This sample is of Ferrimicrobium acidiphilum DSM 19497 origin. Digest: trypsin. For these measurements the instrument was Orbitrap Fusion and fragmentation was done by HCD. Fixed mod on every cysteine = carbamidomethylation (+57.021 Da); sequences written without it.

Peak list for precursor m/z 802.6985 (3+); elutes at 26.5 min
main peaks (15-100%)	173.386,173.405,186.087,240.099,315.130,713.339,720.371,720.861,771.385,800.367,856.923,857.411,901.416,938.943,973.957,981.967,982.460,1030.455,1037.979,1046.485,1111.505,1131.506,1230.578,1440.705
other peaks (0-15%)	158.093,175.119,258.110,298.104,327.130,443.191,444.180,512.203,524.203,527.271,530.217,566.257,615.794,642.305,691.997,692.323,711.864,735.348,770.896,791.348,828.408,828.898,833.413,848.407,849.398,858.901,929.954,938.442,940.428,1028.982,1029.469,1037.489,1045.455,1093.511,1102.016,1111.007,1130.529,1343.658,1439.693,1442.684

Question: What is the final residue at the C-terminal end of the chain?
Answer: Arginine (R).

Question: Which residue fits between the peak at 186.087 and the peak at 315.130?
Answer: It works out to 129.043, which fits glutamate (E) (residue mass 129.043).

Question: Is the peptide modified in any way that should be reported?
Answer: Modified: yes (deamidation on Q14).

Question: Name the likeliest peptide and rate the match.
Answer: NAEQSYGDTPIVTQ(deam)TSADSQHR, 98%

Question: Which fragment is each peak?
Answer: y1 (175.119), y4 (527.271), y5 (642.305), y6 (713.339), y7 (800.367), y8 (901.416), y9 (1030.455), y10 (1131.506), y10^2 (566.257), y11 (1230.578), y11^2 (615.794), y12 (1343.658), y13 (1440.705), y13^2 (720.861), y14^2 (771.385), y15^2 (828.898), y16^2 (857.411), y17^2 (938.943), y18^2 (982.460), y19^2 (1046.485), y20^2 (1111.007), b2 (186.087), b3 (315.130), b4 (443.191), b5 (530.217), y16-H2O^2 (848.407), y19-H2O^2 (1037.489), y19-NH3^2 (1037.979), b3-NH3 (298.104), a2 (158.093), int EQ-H2O (240.099), int EQ (258.110), y20^2+i (1111.505)

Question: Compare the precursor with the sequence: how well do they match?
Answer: We calculate m/z 802.6983, so the error is +0.2 ppm.

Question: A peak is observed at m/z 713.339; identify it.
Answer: m/z: 713.339 | Ion: y6 | Description: the last 6 residues (ADSQHR), charge 1+

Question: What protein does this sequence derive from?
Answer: Long-chain-fatty-acid--CoA ligase (FEAC_00250, A0A0D8FY06), residues 14 to 35.